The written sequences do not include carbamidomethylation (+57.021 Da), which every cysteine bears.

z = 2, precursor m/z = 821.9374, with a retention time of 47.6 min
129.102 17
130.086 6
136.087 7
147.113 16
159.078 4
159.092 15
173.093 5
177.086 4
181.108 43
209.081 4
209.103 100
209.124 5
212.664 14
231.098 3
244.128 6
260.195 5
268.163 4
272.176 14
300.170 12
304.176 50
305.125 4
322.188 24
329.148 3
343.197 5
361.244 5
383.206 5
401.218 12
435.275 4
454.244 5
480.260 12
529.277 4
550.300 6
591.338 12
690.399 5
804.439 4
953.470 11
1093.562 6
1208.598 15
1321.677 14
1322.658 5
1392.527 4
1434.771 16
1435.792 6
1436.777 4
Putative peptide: HALLDTSTNVTETLK (0.99)
Modified residues: none
Elemental formula: C70H119N19O26
Calculated mass: 1641.8574 Da
Matched intensity: 69%
Order not shown by the fragments: H1-A2, T6-T8, T11-E12
Fragment annotation: 209.103: b2; 304.176: b3-H2O; 181.108: a2; 322.188: b3; 129.102: y1-H2O; 147.113: y1; 1434.771: y13; 1208.598: y11; 1321.677: y12; 591.338: y5; 953.470: b9; 130.086: y1-NH3; 550.300: b5; 1093.562: y10; 361.244: y3; 260.195: y2; 690.399: y6; 435.275: b4; 804.439: y7; 231.098: internal TE

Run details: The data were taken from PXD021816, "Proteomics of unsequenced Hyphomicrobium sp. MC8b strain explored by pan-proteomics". The sample material stems from Hyphomicrobium sp. MC8b. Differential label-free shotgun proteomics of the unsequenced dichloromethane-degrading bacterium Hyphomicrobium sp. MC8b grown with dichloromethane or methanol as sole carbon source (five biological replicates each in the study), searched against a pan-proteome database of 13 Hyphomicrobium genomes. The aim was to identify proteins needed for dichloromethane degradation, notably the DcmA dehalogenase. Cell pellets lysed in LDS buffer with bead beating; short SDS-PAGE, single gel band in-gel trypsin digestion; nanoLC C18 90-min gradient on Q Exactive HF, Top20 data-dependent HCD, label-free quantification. Recorded for this sample: strain: MC8b; material: cells; medium: mineral minimal medium; time: exponential phase; genome: PRJEB40967. Proteolysis was carried out with trypsin. Acquired on Q Exactive HF.